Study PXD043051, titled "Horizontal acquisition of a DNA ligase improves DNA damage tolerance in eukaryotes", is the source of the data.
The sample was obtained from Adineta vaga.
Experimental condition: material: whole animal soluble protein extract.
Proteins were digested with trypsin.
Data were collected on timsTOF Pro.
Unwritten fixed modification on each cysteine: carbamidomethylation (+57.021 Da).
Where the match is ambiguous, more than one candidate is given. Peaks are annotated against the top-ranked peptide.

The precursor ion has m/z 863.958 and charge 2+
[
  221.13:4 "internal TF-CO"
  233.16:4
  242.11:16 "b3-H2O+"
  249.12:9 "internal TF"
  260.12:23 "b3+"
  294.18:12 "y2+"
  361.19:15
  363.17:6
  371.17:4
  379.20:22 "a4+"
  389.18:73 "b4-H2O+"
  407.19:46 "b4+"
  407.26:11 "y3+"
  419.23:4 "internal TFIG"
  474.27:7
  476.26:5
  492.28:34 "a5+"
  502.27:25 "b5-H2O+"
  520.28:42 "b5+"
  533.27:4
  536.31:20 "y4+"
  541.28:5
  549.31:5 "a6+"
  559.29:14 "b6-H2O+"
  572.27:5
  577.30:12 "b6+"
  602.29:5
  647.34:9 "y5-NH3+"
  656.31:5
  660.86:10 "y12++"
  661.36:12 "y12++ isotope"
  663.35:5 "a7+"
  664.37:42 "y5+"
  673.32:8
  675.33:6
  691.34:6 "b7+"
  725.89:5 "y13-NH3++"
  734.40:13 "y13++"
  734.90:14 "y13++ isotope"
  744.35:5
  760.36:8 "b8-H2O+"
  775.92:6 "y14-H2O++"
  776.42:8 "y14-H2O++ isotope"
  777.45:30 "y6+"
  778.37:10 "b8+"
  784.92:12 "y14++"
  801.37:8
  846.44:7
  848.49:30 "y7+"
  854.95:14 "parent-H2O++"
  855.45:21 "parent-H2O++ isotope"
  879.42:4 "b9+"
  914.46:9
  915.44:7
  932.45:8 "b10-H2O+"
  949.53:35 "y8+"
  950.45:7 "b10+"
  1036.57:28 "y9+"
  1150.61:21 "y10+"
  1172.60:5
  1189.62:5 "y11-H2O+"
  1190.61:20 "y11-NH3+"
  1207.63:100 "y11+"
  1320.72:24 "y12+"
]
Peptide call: SATFIGNSTAIQELFK (almost certain)
Elemental formula: C78H123N19O25
Share of listed intensity explained: 88%
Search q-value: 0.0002
Precursor neutral mass: 1725.901 Da